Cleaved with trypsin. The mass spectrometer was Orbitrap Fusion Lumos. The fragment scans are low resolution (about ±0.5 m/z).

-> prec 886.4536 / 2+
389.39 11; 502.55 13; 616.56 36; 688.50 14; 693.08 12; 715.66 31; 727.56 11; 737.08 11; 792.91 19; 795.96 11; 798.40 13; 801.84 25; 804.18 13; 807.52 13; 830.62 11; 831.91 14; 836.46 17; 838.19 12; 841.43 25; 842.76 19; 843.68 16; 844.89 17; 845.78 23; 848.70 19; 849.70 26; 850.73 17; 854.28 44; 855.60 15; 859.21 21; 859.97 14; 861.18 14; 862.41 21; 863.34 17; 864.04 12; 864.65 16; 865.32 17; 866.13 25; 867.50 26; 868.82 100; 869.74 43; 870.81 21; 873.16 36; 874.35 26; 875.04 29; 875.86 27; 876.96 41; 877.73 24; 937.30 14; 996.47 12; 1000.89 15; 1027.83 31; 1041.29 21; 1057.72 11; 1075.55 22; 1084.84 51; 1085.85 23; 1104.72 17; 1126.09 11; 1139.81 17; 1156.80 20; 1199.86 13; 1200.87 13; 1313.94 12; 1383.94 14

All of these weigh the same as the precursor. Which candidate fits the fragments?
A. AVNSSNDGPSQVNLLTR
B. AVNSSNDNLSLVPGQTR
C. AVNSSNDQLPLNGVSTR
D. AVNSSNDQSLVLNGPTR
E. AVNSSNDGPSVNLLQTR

AVNSSNDGPSQVNLLTR, labeled A. b and y ions with a match: 16 for A, 6 for B, 8 for C, 7 for D and 9 for E.

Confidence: secure, 99%
Assigned peaks: 389.39 [y3], 502.55 [y4], 616.56 [y5], 715.66 [y6], 1027.83 [y9], 1084.84 [y10], 1199.86 [y11], 1313.94 [y12], 801.84 [y15 2+], 688.50 [b7], 1057.72 [b11], 1156.80 [b12], 727.56 [b8-H2O], 1383.94 [b14 or y13-NH3], 876.96 [precursor-H2O 2+], 1085.85 [y10 M+1]